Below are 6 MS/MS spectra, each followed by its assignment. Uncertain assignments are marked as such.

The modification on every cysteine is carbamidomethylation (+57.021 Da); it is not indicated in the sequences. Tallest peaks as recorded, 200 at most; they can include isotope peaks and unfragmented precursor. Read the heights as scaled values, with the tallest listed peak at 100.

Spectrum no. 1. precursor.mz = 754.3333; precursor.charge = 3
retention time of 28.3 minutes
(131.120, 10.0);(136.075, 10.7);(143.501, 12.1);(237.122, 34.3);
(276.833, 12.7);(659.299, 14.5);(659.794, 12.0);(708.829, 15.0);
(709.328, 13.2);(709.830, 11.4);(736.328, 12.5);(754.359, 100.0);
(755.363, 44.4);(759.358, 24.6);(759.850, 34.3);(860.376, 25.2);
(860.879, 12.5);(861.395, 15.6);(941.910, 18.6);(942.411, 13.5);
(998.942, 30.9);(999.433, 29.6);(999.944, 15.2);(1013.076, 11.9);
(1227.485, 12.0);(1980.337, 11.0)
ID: TYNYW(ox)TVSSRPENNENDR (low, 40%)
Assigned peaks:
| m/z | ion |
|---|---|
| 136.075 | imm Y |
| 237.122 | a2 |
| 659.299 | y11^2+ |
| 708.829 | y12^2+ |
| 709.328 | y12^2+ isotope |
| 709.830 | y12^2+ 2nd isotope |
| 759.358 | y13^2+ |
| 860.376 | y14^2+ |
| 860.879 | y14^2+ isotope |
| 941.910 | y15^2+ |
| 942.411 | y15^2+ isotope |
| 998.942 | y16^2+ |

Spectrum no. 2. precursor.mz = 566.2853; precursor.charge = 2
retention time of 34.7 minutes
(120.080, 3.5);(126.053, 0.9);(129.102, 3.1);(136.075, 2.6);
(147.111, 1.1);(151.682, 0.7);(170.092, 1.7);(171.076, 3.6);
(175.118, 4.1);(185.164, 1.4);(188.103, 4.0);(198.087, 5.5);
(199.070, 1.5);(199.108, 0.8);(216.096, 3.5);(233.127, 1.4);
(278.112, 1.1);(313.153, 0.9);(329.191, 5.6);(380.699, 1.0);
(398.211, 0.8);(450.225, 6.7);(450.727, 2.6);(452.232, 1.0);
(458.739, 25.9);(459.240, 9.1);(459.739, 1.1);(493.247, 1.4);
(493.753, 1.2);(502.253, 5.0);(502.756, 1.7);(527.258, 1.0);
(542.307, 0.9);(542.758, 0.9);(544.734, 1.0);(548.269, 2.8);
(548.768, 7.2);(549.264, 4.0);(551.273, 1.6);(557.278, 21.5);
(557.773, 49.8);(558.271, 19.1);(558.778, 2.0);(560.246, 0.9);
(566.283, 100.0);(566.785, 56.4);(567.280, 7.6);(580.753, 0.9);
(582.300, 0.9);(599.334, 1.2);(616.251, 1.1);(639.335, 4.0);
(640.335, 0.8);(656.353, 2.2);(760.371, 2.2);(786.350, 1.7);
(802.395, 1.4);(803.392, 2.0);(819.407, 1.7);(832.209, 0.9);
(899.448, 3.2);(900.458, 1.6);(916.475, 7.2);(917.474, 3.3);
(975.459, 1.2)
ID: QSPYGGGRPGR (high, 99%)
Precursor error: -1.8 ppm; Cleavages seen: 8 of 10; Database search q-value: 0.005; Cleavage: one end was not made by the enzyme; Residues whose order the peaks leave open: G7-R8, P9-G10
Assigned peaks:
| m/z | ion |
|---|---|
| 136.075 | imm Y |
| 175.118 | y1 |
| 188.103 | a2 |
| 198.087 | b2-H2O |
| 199.070 | b2-NH3 |
| 216.096 | b2 |
| 278.112 | YGG internal |
| 313.153 | b3 |
| 329.191 | y3 |
| 450.225 | y9-NH3^2+ |
| 450.727 | y9-NH3^2+ isotope |
| 458.739 | y9^2+ |
| 459.240 | y9^2+ isotope |
| 459.739 | y9^2+ 2nd isotope |
| 493.247 | y10-H2O^2+ |
| 493.753 | y10-H2O^2+ isotope |
| 502.253 | y10^2+ |
| 502.756 | y10^2+ isotope |
| 542.307 | y5 |
| 557.278 | parent-H2O^2+ |
| 557.773 | parent-NH3^2+ |
| 558.271 | parent-NH3^2+ isotope |
| 558.778 | parent-NH3^2+ 2nd isotope |
| 566.283 | parent^2+ |
| 566.785 | parent^2+ isotope |
| 582.300 | y6-NH3 |
| 599.334 | y6 |
| 639.335 | y7-NH3 |
| 640.335 | y7-NH3 isotope |
| 656.353 | y7 |
| 786.350 | b8-NH3 |
| 802.395 | y8-NH3 |
| 819.407 | y8 |
| 899.448 | y9-NH3 |
| 900.458 | y9-NH3 isotope |
| 916.475 | y9 |
| 917.474 | y9 isotope |

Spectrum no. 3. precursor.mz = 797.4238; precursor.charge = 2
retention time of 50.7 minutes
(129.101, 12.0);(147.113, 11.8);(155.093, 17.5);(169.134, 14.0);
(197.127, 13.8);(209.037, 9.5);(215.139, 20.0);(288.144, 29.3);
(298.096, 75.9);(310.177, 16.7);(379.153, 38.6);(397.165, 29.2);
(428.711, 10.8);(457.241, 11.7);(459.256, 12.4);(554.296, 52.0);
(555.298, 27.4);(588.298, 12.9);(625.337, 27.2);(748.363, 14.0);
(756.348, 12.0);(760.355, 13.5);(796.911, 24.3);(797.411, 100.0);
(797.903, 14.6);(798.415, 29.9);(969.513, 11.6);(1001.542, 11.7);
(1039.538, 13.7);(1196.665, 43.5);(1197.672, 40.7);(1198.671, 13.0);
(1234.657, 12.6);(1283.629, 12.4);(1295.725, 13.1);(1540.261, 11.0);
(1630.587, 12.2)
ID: HCVPVYVLAPFYK selected as M+1 (high, 99%)
Cleavages seen: 8 of 12; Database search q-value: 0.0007; Residues whose order the peaks leave open: H1-C2, P4-Y6, V7-L8
Assigned peaks:
| m/z | ion |
|---|---|
| 129.101 | y1-H2O |
| 147.113 | y1 |
| 169.134 | VP-CO internal |
| 197.127 | VP internal |
| 298.096 | b2 |
| 310.177 | y2 |
| 379.153 | b3-H2O |
| 397.165 | b3 |
| 457.241 | y3 |
| 459.256 | VPVY internal |
| 554.296 | y4 |
| 555.298 | y4 isotope |
| 625.337 | y5 |
| 756.348 | b6 |
| 796.911 | parent^2+ |
| 797.411 | parent^2+ isotope |
| 1039.538 | b9 |
| 1196.665 | y10 |
| 1197.672 | y10 isotope |
| 1198.671 | y10 2nd isotope |
| 1295.725 | y11 |

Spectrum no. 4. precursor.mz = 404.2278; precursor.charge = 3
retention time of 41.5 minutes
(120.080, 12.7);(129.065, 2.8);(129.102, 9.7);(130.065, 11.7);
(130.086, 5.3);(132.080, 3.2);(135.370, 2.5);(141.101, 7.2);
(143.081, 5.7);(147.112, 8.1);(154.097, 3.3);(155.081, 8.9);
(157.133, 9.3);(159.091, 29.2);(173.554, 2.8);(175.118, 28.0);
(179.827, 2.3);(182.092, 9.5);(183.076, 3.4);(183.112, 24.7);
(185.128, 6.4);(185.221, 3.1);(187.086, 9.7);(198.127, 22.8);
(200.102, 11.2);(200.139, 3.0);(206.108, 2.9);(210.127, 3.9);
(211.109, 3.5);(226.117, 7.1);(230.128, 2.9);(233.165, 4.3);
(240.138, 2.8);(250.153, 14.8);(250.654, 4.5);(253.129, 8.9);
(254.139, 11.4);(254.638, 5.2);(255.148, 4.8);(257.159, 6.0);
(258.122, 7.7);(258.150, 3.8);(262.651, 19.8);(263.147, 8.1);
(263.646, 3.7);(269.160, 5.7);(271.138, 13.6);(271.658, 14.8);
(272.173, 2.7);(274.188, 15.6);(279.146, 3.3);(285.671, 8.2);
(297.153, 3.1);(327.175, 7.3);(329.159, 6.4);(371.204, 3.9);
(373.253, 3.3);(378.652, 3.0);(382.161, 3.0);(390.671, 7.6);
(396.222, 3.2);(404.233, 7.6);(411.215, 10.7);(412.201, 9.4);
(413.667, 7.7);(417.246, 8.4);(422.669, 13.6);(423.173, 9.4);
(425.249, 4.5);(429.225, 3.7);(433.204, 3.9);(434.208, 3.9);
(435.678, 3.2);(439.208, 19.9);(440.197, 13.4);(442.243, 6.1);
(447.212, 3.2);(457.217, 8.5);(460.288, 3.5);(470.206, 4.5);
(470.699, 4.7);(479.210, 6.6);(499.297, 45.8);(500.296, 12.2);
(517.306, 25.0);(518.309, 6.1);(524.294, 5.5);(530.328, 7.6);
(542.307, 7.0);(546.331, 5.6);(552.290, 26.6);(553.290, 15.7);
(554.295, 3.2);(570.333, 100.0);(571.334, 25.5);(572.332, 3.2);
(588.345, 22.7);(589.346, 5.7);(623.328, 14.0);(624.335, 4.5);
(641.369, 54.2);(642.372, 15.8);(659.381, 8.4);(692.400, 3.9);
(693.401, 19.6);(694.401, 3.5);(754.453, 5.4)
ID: unassigned

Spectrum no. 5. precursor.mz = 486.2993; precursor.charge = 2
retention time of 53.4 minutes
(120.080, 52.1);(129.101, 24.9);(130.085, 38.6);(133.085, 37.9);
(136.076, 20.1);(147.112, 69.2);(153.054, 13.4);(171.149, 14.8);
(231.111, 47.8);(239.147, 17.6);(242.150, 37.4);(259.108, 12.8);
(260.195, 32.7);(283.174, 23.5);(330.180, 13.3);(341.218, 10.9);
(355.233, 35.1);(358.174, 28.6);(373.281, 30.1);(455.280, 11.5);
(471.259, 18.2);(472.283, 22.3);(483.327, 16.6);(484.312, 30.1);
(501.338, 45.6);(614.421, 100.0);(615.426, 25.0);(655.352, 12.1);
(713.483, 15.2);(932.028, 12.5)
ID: (pyro)-EFVLQLIK (medium, 75%)
Assigned peaks:
| m/z | ion |
|---|---|
| 120.080 | imm F |
| 129.101 | y1-H2O |
| 130.085 | y1-NH3 |
| 147.112 | y1 |
| 231.111 | a2 |
| 242.150 | LQ internal |
| 259.108 | b2 |
| 260.195 | y2 |
| 330.180 | a3 |
| 341.218 | VLQ internal |
| 355.233 | LQL internal |
| 358.174 | b3 |
| 373.281 | y3 |
| 471.259 | b4 |
| 483.327 | y4-H2O |
| 484.312 | y4-NH3 |
| 501.338 | y4 |
| 614.421 | y5 |
| 615.426 | y5 isotope |
| 713.483 | y6 |

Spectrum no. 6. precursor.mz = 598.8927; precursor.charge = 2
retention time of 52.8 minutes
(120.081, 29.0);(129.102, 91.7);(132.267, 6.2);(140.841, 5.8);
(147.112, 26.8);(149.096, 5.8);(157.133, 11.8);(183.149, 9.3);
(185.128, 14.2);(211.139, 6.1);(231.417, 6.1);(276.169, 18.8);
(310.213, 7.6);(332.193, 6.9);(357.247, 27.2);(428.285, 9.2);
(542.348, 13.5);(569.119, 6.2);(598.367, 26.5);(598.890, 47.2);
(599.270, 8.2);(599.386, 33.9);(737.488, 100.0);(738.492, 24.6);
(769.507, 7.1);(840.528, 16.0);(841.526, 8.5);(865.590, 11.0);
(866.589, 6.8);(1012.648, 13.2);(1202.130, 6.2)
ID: LAFKPLVAPIK (high, 99%)
Precursor error: +1.3 ppm; Cleavages seen: 7 of 10; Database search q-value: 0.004; Cleavage: one end was not made by the enzyme; Residues whose order the peaks leave open: P5-V7, P9-I10
Assigned peaks:
| m/z | ion |
|---|---|
| 120.081 | imm F |
| 129.102 | y1-H2O |
| 147.112 | y1 |
| 157.133 | a2 |
| 185.128 | b2 |
| 276.169 | FK internal |
| 310.213 | PLV internal |
| 332.193 | b3 |
| 357.247 | y3 |
| 428.285 | y4 |
| 542.348 | y10^2+ |
| 598.890 | parent^2+ |
| 737.488 | y7 |
| 738.492 | y7 isotope |
| 840.528 | b8 |
| 841.526 | b8 isotope |
| 865.590 | y8 |
| 866.589 | y8 isotope |
| 1012.648 | y9 |

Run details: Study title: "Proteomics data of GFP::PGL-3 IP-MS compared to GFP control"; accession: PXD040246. The biological material was derived from Caenorhabditis elegans. Proteins were digested with trypsin. The peptide ions were fragmented by HCD; the mass spectrometer was Orbitrap Exploris 480.